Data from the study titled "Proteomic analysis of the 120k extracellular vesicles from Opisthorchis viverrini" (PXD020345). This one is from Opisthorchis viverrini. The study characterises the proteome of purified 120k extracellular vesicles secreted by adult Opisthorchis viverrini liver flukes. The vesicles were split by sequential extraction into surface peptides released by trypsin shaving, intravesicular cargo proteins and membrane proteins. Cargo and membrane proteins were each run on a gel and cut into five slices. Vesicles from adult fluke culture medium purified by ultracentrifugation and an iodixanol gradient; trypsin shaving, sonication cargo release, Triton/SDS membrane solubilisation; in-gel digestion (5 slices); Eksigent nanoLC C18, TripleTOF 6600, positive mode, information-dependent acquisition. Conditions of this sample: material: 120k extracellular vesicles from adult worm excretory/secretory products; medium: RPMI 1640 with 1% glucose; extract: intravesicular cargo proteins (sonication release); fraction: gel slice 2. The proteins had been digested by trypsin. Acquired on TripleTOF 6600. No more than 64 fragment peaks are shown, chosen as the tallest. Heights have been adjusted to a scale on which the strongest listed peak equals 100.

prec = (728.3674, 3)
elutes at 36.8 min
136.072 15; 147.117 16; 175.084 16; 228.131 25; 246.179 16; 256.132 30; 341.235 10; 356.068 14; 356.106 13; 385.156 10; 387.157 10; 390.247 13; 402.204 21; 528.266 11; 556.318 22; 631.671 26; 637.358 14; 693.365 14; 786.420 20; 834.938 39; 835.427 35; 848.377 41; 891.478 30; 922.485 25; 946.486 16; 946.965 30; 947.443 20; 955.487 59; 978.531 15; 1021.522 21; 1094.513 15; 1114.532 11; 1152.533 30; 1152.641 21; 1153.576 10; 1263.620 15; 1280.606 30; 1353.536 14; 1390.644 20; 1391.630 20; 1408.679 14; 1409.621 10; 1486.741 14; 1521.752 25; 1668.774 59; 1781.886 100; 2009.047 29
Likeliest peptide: SSVQLFLQQMVNDHYFVK, probability 99%
Modifications: none; Molecular formula: C100H151N25O28S; Calculated mass: 2182.0881 Da; Mass error: -3.5 ppm; Matched intensity: 67%; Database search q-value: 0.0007; Residues whose order the peaks leave open: V11-D13, Y15-F16
What each peak is:
* 1781.886 = y(14)
* 955.487 = y(15)^2+
* 1668.774 = y(13)
* 834.938 = y(13)^2+
* 835.427 = y(13)^2+ M+1
* 256.132 = b(3)-H2O
* 891.478 = y(14)^2+
* 946.965 = y(15)-NH3^2+
* 1152.533 = y(9)
* 1280.606 = y(10)
* 2009.047 = y(16)
* 228.131 = internal VQ
* 1521.752 = y(12)
* 556.318 = y(4)
* 402.204 = b(4)
* 1021.522 = y(8)
* 1390.644 = y(11)-H2O
* 1391.630 = y(11)-NH3
* 246.179 = y(2)
* 147.117 = y(1)
* 946.486 = y(15)-H2O^2+
* 1263.620 = y(10)-NH3
* 1408.679 = y(11)
* 693.365 = y(5)
* 385.156 = b(4)-NH3